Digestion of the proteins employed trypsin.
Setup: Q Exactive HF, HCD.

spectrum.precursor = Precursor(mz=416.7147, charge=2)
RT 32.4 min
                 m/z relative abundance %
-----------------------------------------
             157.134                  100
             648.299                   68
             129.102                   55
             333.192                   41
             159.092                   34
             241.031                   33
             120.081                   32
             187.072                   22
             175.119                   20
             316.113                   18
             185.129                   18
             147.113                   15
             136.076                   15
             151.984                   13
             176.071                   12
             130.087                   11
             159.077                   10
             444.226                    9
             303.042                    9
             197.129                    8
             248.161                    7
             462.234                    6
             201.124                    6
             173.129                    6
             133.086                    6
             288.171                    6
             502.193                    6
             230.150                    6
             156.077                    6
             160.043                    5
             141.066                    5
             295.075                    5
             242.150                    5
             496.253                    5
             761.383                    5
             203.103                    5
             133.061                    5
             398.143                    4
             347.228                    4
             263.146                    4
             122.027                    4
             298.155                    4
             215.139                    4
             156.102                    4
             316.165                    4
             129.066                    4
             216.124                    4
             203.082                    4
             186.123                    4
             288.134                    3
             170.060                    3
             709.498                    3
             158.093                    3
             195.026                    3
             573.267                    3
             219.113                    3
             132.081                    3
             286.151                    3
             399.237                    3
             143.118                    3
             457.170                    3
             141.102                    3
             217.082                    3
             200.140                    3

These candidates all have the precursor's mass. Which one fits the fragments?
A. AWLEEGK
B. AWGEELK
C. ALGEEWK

Option C. Compare the matched b and y ions: 2 for A, 2 for B and 7 for C.

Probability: 99%
Peak annotations:
147.113 → y1
333.192 → y2
462.234 → y3
648.299 → y5
761.383 → y6
185.129 → b2
242.150 → b3
129.102 → y1-H2O
130.087 → y1-NH3
316.165 → y2-NH3
444.226 → y3-H2O
573.267 → y4-H2O
157.134 → a2
159.077 → int. GE-CO
187.072 → int. GE
316.113 → int. GEE
502.193 → int. GEEW
159.092 → W immonium